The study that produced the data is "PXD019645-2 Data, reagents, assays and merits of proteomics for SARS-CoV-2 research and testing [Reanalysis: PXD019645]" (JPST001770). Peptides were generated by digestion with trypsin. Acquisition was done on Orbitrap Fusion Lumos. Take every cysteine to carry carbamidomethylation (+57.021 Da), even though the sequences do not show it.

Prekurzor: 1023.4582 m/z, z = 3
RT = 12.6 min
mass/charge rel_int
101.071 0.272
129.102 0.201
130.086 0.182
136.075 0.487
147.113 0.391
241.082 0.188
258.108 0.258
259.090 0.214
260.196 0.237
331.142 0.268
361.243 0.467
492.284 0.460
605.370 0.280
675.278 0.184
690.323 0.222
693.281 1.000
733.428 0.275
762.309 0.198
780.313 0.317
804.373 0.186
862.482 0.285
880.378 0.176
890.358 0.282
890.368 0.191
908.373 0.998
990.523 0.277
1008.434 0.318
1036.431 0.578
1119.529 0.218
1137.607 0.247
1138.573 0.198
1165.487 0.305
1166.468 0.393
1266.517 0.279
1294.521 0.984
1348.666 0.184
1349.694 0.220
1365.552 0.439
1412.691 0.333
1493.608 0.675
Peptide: ERYEDSQQEEAQYGAM[Oxidation]FQEQLMTLK (prob. 0.99)
Modified residues: oxidation on M16; Chemical formula: C130H198N34O48S2; Calculated monoisotopic mass: 3067.3539 Da; Mass error: -0.4 ppm; Explained intensity: 82%; Bonds covered: 17 of 24; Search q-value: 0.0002
Fragment ions:
  693.281 b5
  908.373 b7
  1294.521 b10
  1493.608 b12
  1036.431 b8
  136.075 immonium Y
  361.243 y3
  492.284 y4
  1365.552 b11
  147.113 y1
  1412.691 y12
  1008.434 a8
  780.313 b6
  1165.487 b9
  605.370 y5
  1266.517 a10
  990.523 y8
  733.428 y6
  101.071 immonium Q
  258.108 internal QE
  1137.607 y9
  260.196 y2
  259.090 internal EE
  129.102 y1-18
  762.309 b6-18
  890.368 b7-18
  241.082 internal EE-18
  675.278 b5-18
  130.086 y1-17
  880.378 a7